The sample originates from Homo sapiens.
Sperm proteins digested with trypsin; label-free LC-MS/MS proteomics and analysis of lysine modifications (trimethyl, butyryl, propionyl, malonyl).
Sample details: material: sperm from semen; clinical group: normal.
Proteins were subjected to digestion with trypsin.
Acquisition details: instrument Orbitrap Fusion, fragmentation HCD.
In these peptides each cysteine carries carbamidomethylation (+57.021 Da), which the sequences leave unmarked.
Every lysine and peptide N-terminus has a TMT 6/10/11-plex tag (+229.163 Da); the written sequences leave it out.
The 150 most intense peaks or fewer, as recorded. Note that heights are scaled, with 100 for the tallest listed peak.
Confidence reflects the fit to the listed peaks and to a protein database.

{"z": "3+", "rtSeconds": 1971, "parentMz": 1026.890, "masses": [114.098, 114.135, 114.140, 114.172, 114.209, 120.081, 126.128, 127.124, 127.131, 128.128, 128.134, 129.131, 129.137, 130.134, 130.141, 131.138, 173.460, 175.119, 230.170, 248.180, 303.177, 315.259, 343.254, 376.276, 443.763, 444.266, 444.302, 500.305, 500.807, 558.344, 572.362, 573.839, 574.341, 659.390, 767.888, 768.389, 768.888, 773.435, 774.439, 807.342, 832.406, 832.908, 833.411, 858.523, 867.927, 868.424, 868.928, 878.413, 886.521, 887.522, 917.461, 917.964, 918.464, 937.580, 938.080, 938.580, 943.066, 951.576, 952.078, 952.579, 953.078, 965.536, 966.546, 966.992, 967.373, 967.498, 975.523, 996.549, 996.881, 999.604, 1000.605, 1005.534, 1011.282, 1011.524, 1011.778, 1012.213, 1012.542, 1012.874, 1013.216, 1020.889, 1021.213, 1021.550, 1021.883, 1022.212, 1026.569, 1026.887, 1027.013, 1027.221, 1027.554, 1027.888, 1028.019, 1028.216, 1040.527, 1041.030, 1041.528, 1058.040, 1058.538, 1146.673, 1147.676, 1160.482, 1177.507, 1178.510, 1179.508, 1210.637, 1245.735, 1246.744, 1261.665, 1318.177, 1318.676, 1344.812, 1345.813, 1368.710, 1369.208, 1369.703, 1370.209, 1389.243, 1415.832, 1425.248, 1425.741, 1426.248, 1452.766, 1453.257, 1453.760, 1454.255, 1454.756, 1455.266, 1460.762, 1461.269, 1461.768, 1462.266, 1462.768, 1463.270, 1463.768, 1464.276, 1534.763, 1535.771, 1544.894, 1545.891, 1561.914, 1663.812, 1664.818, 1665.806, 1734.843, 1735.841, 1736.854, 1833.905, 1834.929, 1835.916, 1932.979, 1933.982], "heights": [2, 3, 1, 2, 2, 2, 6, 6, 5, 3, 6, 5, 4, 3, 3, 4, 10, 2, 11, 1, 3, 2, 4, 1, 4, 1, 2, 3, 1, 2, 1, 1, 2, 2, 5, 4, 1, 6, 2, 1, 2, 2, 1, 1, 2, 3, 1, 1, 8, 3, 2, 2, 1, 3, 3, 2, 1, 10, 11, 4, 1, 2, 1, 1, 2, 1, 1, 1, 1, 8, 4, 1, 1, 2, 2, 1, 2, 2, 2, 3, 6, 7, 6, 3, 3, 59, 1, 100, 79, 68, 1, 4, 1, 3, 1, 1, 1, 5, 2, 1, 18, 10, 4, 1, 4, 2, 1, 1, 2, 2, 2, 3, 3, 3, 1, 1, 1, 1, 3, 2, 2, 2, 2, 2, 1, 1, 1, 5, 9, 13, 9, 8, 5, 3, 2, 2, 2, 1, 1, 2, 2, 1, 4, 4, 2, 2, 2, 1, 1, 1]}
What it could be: {"LTNTNLLFVVAEKPLCSQCEAGR": 0.99}
Formula: C128[13C]8H226N34[15N]2O40S2 | Explained intensity: 78% | Cleavages seen: 17 of 22 | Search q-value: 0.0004 | Protein match: Voltage-dependent calcium channel subunit alpha-2/delta-2 (CACNA2D2, Q9NY47) | Precursor neutral mass: 3077.648 Da | Residues the ladder does not order: P14-L15, S17-E20, A21-G22
Labelled peaks: imm F 120.081 | reporter 126.128 | reporter 127.124 | reporter 127.131 | reporter 128.128 | reporter 128.134 | reporter 129.131 | reporter 129.137 | reporter 130.134 | reporter 130.141 | reporter 131.138 | y1 175.119 | whole tag 230.170 | y3 303.177 | a1 315.259 | b1 343.254 | b2 444.302 | b3 558.344 | b4 659.390 | y11++ 767.888 | y11++ M+1 768.389 | y11++ M+2 768.888 | b5 773.435 | b5 M+1 774.439 | y7 807.342 | y12++ 832.406 | y12++ M+1 832.908 | y12++ M+2 833.411 | a6 858.523 | y13++ 867.927 | y13++ M+1 868.424 | y13++ M+2 868.928 | b6 886.521 | b6 M+1 887.522 | y14++ 917.461 | y14++ M+1 917.964 | y14++ M+2 918.464 | b13-NH3++ 943.066 | b13++ 951.576 | b13++ M+1 952.078 | b13++ M+2 952.579 | b13++ M+3 953.078 | y15++ 966.992 | y8 967.373 | y15++ M+1 967.498 | b7 999.604 | b7 M+1 1000.605 | precursor-H2O+++ 1020.889 | precursor+++ 1026.887 | precursor+++ M+1 1027.221 | precursor+++ M+2 1027.554 | precursor+++ M+3 1027.888 | y16++ 1040.527 | y16++ M+1 1041.030 | y16++ M+2 1041.528 | b8 1146.673 | b8 M+1 1147.676 | y10-NH3 1160.482 | y10 1177.507 | y10 M+1 1178.510 | y10 M+2 1179.508 | y19++ 1210.637 | b9 1245.735 | b9 M+1 1246.744 | y21++ 1318.177 | y21++ M+1 1318.676 | b10 1344.812 | b10 M+1 1345.813 | y22++ 1368.710 | y22++ M+1 1369.208 | y22++ M+2 1369.703 | y22++ M+3 1370.209 | b11 1415.832 | b22++ 1452.766 | b22++ M+1 1453.257 | b22++ M+2 1453.760 | b22++ M+3 1454.255 | y11 1534.763 | y11 M+1 1535.771 | b12 1544.894 | b12 M+1 1545.891 | y12 1663.812 | y12 M+1 1664.818 | y13 1734.843 | y13 M+1 1735.841 | y13 M+2 1736.854 | y14 1833.905 | y15 1932.979 | y15 M+1 1933.982